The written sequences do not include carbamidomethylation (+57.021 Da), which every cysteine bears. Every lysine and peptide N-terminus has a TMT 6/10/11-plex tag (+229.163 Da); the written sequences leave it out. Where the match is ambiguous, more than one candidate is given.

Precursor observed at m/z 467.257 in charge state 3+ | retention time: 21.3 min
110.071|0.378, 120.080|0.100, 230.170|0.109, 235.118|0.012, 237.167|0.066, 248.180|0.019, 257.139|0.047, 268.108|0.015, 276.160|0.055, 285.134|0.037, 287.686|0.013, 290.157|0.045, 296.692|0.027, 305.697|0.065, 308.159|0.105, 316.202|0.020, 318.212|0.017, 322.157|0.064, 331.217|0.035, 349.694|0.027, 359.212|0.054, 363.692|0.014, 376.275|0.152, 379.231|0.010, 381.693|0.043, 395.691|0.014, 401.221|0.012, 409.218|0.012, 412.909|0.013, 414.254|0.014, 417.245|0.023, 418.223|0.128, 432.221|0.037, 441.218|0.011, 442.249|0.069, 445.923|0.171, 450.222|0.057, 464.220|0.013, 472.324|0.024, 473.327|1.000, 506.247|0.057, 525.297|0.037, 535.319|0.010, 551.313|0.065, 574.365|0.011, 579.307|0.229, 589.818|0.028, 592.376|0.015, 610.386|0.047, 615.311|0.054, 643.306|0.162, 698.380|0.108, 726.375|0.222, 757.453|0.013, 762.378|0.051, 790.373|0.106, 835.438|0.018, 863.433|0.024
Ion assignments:
m/z 376.275: y1 +K
m/z 473.327: y2 +P
m/z 237.167: y2++
m/z 610.386: y3 +H
m/z 305.697: y3++
m/z 757.453: y4 +F
m/z 379.231: y4++
m/z 359.212: b1 +E
m/z 506.247: b2 +M(ox)
m/z 643.306: b3 +H
m/z 322.157: b3++
m/z 790.373: b4 +F
m/z 395.691: b4++
m/z 464.220: b5++ +H
m/z 592.376: y3-H2O
m/z 442.249: b2-CH4SO
m/z 579.307: b3-CH4SO
m/z 726.375: b4-CH4SO
m/z 863.433: b5-CH4SO
m/z 331.217: a1
m/z 615.311: a3
m/z 762.378: a4
m/z 445.923: prec-CH4SO+++
m/z 235.118: int(HP)
m/z 257.139: int(HF-CO)
m/z 285.134: int(HF)
m/z 110.071: imm. H
m/z 120.080: imm. F
m/z 230.170: tag ion
Peptide: EM(ox)HFHPK (confidence 99%)
Modified residues: oxidation on M2
Calculated monoisotopic mass: 1398.7484 Da
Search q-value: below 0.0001
Protein match: pyruvate carboxylase (PC, A0ABI8ASF2)
Protein positions: 1162-1168
Organism: Felis catus

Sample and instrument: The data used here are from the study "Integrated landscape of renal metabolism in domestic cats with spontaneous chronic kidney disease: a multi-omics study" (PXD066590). Taxon: Felis catus. Tissue bead-beaten in RIPA, spiked with beta-lactoglobulin, reduced, alkylated, acetone precipitated, trypsin/Lys-C digested, TMT 6-plex labelled, pooled, RP and SCX cleaned; nanoLC-MS/MS on Orbitrap Fusion Lumos, three injections per TMT set. Sample details: material: kidney cortex. Digestion of the proteins employed trypsin. Instrument: Orbitrap Fusion Lumos.